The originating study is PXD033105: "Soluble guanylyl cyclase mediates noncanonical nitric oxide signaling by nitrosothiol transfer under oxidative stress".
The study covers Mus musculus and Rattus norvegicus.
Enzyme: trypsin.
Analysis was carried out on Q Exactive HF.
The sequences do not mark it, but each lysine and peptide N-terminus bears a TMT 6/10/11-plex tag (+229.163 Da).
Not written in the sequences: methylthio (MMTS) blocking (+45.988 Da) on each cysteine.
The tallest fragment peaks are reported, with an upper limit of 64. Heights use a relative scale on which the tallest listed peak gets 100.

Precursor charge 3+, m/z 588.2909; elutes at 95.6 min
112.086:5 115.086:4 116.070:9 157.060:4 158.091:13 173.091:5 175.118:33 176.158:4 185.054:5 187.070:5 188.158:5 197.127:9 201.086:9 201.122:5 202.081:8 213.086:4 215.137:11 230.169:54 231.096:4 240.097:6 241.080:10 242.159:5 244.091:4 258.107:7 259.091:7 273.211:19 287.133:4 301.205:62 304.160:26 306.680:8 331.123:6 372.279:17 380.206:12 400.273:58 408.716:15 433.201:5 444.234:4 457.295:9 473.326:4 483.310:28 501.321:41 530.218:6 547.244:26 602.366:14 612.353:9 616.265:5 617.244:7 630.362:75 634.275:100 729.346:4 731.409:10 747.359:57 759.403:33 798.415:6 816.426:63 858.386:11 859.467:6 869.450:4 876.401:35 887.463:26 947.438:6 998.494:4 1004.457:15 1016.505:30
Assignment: AVTEQ[Deamidated]GAELSNEER
Probability: 0.99
Next best: none
PTMs: deamidation on Q5 | Formula: C69[13C]4H120N19[15N]O30 | Monoisotopic mass: 1761.8584 Da | Error: -4.3 ppm | Matched intensity: 90% | Cleavages seen: 13 of 13 | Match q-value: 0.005
Assigned peaks: {"112.086": "imm. R-NH3", "158.091": "y1-NH3", "173.091": "internal-AE-CO", "175.118": "y1", "187.070": "internal-Q[Deamidated]G", "201.086": "internal-AE", "201.122": "internal-VT", "202.081": "internal-SN", "213.086": "internal-TE-H2O", "230.169": "whole tag", "231.096": "internal-TE", "241.080": "internal-EQ[Deamidated]-H2O", "244.091": "internal-NE", "258.107": "internal-Q[Deamidated]GA", "259.091": "internal-EQ[Deamidated]", "273.211": "a1", "287.133": "y2-NH3", "301.205": "b1", "304.160": "y2", "331.123": "internal-SNE", "372.279": "a2", "400.273": "b2", "433.201": "y3", "473.326": "a3", "483.310": "b3-H2O", "501.321": "b3", "530.218": "y4-NH3", "547.244": "y4", "602.366": "a4", "612.353": "b4-H2O", "616.265": "y5-H2O", "617.244": "y5-NH3", "630.362": "b4", "634.275": "y5", "729.346": "y6-H2O", "731.409": "a5", "747.359": "y6", "759.403": "b5", "798.415": "b6-H2O", "816.426": "b6", "858.386": "y7-H2O", "859.467": "a7", "869.450": "b7-H2O", "876.401": "y7", "887.463": "b7", "947.438": "y8", "998.494": "b8-H2O", "1004.457": "y9", "1016.505": "b8"}